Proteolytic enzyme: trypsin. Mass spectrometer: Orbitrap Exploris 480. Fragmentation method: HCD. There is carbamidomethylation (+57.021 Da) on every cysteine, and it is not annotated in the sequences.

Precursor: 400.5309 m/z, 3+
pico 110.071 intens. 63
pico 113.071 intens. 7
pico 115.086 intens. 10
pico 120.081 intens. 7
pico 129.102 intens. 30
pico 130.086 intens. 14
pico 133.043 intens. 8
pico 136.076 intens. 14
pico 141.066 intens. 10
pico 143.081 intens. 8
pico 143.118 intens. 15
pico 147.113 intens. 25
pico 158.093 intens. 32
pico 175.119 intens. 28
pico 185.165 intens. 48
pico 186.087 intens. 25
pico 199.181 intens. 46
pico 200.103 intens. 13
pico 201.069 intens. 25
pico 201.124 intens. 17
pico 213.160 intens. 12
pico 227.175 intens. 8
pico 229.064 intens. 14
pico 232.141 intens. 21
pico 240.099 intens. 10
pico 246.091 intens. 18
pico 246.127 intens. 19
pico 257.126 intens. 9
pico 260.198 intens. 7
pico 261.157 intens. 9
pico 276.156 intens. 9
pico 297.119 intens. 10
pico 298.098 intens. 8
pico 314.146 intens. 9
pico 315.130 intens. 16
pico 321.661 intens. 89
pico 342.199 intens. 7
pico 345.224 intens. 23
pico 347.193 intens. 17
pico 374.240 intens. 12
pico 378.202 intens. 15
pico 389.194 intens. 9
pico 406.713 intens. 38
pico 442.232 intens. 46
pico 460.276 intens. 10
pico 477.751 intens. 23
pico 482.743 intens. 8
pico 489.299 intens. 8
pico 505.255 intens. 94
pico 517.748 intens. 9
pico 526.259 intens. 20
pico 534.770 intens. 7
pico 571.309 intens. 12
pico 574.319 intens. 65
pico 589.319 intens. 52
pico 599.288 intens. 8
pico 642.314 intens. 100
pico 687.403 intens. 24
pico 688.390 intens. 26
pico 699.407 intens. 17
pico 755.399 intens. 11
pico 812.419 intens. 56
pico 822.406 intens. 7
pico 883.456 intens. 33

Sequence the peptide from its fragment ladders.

The precursor's neutral mass is 1198.571 Da, given m/z 400.5309 and charge 3+.

For the y series, read from the C-terminus and start from water plus a proton (19.018):
y1 175.119: +156.101 = R
y2 232.141: +57.022 = G
y3 345.224: +113.083 = L/I
y4 505.255: +160.031 = C(+57.02)
y5 642.314: +137.059 = H
y6 755.399: +113.085 = L/I
y7 812.419: +57.020 = G
y8 883.456: +71.037 = A
Spacing between the final y ion and MH+: 316.12 = a mass that would fit C(+57.02) + R

Result: <gap 316.12>AGLHCLGR, incomplete where a mass is shown. L stands for leucine or isoleucine, which have the same mass.

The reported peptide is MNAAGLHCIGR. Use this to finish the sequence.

- MNA: calculated 316.121, observed 316.12
Peptide mass: 1198.570 Da (calculated).

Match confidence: firm
Fragment ions:
mz,ion
110.071,imm. H
115.086,internal AA-CO
133.043,imm. C(cam)
143.081,internal AA
158.093,y1-NH3
175.119,y1
186.087,internal NA
200.103,internal AAG
229.064,b2-NH3
232.141,y2
246.091,b2
257.126,internal NAA
298.098,internal HC
314.146,internal NAAG
321.661,y5^2
345.224,y3
378.202,y6^2
406.713,y7^2
442.232,y8^2
477.751,y9^2
505.255,y4
526.259,y10-NH3^2
534.770,y10^2
642.314,y5
755.399,y6
812.419,y7
883.456,y8